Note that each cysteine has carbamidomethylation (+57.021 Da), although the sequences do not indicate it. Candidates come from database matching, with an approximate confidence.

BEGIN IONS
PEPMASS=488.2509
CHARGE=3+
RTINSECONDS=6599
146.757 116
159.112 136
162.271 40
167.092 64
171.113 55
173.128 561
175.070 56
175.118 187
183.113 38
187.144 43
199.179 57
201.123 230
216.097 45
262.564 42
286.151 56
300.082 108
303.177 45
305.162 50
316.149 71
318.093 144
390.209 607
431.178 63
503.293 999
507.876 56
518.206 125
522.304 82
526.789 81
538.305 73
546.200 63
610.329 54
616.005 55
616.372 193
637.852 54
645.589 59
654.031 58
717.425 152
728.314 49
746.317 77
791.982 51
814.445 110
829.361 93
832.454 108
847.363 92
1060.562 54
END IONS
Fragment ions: 173.128 a2; 175.118 y1; 183.113 b2-H2O; 201.123 b2; 216.097 int(SQ); 286.151 y2-NH3; 300.082 int(DSD-H2O); 303.177 y2; 316.149 b3; 318.093 int(DSD); 390.209 y3; 431.178 int(LDSD); 503.293 y4; 518.206 b5; 616.372 y5; 717.425 y6; 728.314 b7-H2O; 746.317 b7; 814.445 y7-H2O; 829.361 b8-H2O; 832.454 y7; 847.363 b8; 1060.562 y9
Top hit: SLDSDLDTLLSQR, confident
Modifications: none
Molecular formula: C60H103N17O25
Monoisotopic mass: 1461.7311 Da
Precursor mass error: -0.2 ppm
Explained intensity: 76%
Cleavages seen: 11 of 12
Neutral mass: 1461.731 Da

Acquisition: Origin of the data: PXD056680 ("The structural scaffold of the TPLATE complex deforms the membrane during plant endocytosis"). The sample was sourced from Arabidopsis thaliana. The study determines the structure and flexibility of the plant TPLATE endocytic complex by integrative structural approaches including crosslinking mass spectrometry. The digest was prepared with trypsin.